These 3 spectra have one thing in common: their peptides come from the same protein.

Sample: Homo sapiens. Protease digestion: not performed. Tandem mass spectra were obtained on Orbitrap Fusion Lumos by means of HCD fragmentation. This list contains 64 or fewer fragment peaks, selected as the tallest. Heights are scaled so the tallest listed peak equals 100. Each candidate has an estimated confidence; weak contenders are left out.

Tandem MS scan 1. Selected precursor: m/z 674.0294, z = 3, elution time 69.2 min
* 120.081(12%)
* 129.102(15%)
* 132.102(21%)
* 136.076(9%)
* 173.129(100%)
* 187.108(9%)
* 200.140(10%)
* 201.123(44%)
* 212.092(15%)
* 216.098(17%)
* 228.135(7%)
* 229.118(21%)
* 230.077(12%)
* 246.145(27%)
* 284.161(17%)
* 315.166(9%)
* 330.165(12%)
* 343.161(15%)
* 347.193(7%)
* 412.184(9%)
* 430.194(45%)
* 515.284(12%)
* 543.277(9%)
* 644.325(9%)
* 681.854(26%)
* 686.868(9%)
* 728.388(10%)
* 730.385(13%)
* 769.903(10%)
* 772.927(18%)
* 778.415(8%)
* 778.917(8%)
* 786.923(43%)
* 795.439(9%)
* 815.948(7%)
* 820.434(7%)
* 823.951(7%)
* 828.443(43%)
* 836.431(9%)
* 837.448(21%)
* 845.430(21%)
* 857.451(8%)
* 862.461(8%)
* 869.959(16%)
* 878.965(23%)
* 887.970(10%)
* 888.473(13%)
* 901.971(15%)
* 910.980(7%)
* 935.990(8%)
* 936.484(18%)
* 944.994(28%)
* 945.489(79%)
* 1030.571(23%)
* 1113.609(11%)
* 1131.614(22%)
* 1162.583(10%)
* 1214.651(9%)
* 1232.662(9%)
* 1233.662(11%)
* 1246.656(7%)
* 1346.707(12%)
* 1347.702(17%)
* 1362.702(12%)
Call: SLNDITAKERFSPLTTNL, probability 0.99
Annotation: 132.102: y1 +L, 246.145: y2 +N, 347.193: y3 +T, 201.123: b2 +SL, 315.166: b3 +N, 430.194: b4 +D, 543.277: b5 +I, 644.325: b6 +T, 1362.702: b12, 681.854: b12²⁺, 730.385: b13²⁺ +P, 786.923: b14²⁺ +L, 837.448: b15²⁺ +T, 887.970: b16²⁺ +T, 944.994: b17²⁺ +N, 228.135: y2-H2O, 229.118: y2-NH3, 330.165: y3-NH3, 728.388: y7-NH3, 1030.571: y9-H2O, 901.971: y16-NH3²⁺, 412.184: b4-H2O, 778.415: b14-NH3²⁺, 828.443: b15-H2O²⁺, 878.965: b16-H2O²⁺, 935.990: b17-H2O²⁺, 936.484: b17-NH3²⁺, 173.129: a2, 515.284: a5, 200.140: internal-AK, 216.098: internal-TN, 230.077: internal-ND, 343.161: internal-LND, 120.081: immonium F, 778.917: b14-NH3²⁺ M+1, 888.473: b16²⁺ M+1

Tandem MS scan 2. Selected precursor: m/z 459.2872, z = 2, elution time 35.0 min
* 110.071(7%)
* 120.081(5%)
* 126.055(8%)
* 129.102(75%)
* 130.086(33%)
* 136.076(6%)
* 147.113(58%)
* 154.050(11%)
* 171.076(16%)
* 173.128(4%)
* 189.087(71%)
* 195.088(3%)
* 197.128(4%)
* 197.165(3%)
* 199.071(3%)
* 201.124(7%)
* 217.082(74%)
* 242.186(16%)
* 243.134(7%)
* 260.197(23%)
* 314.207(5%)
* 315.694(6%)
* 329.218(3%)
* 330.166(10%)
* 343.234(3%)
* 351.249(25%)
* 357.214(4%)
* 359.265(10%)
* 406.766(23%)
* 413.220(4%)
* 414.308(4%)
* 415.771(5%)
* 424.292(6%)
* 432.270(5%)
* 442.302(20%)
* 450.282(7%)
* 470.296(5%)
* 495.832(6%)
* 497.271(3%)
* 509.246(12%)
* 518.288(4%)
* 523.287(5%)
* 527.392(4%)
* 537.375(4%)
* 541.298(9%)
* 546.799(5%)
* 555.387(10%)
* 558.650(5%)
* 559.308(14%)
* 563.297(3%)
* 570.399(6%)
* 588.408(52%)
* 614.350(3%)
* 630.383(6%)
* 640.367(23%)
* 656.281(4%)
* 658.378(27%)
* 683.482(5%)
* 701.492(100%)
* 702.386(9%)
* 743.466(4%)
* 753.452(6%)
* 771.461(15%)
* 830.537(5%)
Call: SELKTVLK, probability 0.98
Annotation: 147.113: y1 +K, 260.197: y2 +L, 359.265: y3 +V, 588.408: y5 +KT, 701.492: y6 +L, 351.249: y6²⁺, 830.537: y7 +E, 415.771: y7²⁺, 217.082: b2 +SE, 330.166: b3 +L, 559.308: b5 +KT, 658.378: b6 +V, 771.461: b7 +L, 129.102: y1-H2O, 130.086: y1-NH3, 242.186: y2-H2O, 442.302: y4-H2O, 570.399: y5-H2O, 683.482: y6-H2O, 406.766: y7-H2O²⁺, 199.071: b2-H2O, 541.298: b5-H2O, 640.367: b6-H2O, 753.452: b7-H2O, 189.087: a2, 630.383: a6, 743.466: a7, 450.282: precursor-H2O²⁺, 173.128: internal-TV-CO, 201.124: internal-TV, 243.134: internal-EL, 314.207: internal-TVL, 329.218: internal-KTV, 343.234: internal-LKT

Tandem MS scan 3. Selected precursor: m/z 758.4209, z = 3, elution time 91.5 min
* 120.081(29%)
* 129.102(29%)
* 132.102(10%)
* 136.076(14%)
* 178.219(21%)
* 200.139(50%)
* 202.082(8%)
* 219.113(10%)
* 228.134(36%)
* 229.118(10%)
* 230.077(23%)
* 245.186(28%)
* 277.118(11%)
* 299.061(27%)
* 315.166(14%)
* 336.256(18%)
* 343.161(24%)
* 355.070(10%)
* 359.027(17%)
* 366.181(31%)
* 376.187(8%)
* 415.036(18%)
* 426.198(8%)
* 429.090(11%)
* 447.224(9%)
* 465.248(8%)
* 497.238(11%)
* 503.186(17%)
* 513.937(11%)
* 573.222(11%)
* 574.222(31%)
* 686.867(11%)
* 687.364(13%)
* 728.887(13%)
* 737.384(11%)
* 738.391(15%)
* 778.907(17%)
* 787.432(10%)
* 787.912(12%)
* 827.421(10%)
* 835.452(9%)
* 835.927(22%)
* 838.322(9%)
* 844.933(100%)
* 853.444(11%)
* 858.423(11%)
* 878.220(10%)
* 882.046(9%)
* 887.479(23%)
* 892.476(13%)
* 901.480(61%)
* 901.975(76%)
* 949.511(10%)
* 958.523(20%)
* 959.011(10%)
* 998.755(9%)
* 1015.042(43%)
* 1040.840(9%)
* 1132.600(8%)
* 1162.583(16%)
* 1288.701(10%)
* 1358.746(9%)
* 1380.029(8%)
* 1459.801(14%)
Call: NDITAKERFSPLTTNLINLL, probability 0.99
Annotation: 132.102: y1 +L, 245.186: y2 +L, 230.077: b2 +ND, 343.161: b3 +I, 1162.583: b10, 686.867: b12²⁺ +PL, 737.384: b13²⁺ +T, 787.912: b14²⁺ +T, 844.933: b15²⁺ +N, 901.480: b16²⁺ +L, 1015.042: b18²⁺ +IN, 426.198: b4-H2O, 497.238: b5-H2O, 778.907: b14-H2O²⁺, 835.927: b15-H2O²⁺, 892.476: b16-H2O²⁺, 949.511: b17-NH3²⁺, 202.082: a2, 315.166: a3, 200.139: internal-AK, 228.134: internal-NL, 229.118: internal-DI, 120.081: immonium F, 687.364: b12²⁺ M+1, 901.975: b16²⁺ M+1

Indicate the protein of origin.
ATP synthase peripheral stalk subunit OSCP, mitochondrial (ATP5PO, P48047).

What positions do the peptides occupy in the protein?
SLNDITAKERFSPLTTNL (91-108), NDITAKERFSPLTTNLINLL (93-112), SELKTVLK (155-162).

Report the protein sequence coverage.
Sequence coverage: 30/213 residues, 14%.